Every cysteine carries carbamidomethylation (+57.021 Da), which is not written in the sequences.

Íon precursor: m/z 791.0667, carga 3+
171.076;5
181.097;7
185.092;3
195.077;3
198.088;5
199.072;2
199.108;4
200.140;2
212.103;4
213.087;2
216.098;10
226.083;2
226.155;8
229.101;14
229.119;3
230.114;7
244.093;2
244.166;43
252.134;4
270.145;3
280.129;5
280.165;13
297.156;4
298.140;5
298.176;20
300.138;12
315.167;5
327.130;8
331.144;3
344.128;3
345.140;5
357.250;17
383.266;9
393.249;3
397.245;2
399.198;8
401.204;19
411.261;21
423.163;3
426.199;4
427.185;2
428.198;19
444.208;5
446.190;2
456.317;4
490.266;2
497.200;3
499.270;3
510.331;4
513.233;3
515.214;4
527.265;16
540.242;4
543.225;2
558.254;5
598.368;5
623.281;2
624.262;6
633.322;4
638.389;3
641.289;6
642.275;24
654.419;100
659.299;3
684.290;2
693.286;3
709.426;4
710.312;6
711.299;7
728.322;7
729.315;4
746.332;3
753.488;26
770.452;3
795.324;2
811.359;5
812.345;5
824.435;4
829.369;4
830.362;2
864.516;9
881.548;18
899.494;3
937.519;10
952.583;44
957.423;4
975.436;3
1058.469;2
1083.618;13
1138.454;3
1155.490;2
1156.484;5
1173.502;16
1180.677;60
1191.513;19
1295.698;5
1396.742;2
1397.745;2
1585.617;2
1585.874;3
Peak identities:
181.097 → int. PT-H2O
185.092 → int. DP-CO
198.088 → b2-H2O
199.072 → b2-NH3
199.108 → int. PT
212.103 → int. TQ-H2O
213.087 → int. DP
216.098 → b2
226.083 → int. EN-H2O
226.155 → y2-H2O
229.101 → int. PM
229.119 → int. VE
230.114 → int. TQ
244.093 → int. EN
244.166 → y2
280.165 → int. VPT-H2O
297.156 → b3-H2O
298.140 → b3-NH3
298.176 → int. VPT
300.138 → int. PMA
315.167 → b3
327.130 → int. ENT-H2O
331.144 → int. MAQ
344.128 → int. DPM
345.140 → int. ENT
357.250 → y3
397.245 → int. VPTV
411.261 → int. PTVL
426.199 → b4-H2O
427.185 → b4-NH3
428.198 → int. PMAQ
444.208 → b4
446.190 → int. TQTD
456.317 → y4
527.265 → int. PMAQV
540.242 → b5-H2O
558.254 → b5
641.289 → b6-H2O
642.275 → b6-NH3
654.419 → y6
659.299 → b6
728.322 → b7-H2O
746.332 → b7
753.488 → y7
829.369 → b8-H2O
864.516 → y8-NH3
881.548 → y8
952.583 → y9
957.423 → b9-H2O
975.436 → b9
1058.469 → b10-H2O
1083.618 → y10
1173.502 → b11-H2O
1180.677 → y11
1191.513 → b11
1295.698 → y12
1396.742 → y13
1397.745 → y13 iso1
Candidates, best first:
- QSVENTSTQTDPMAQVPTVLPK | 99%
Chemical formula: C100H167N27O37S
Calculated monoisotopic mass: 2370.1737 Da
Error: +1.9 ppm
Share of listed intensity explained: 79%
Bonds covered: 17 of 21
Residues whose order the peaks leave open: Q1-S2, T8-Q9, P17-T18, P21-K22

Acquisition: The sample was sourced from Schistosoma mansoni. Experimental condition: material: esophageal fragment; time: adult, 45 days after mouse infection. Enzymatic digestion was performed using trypsin.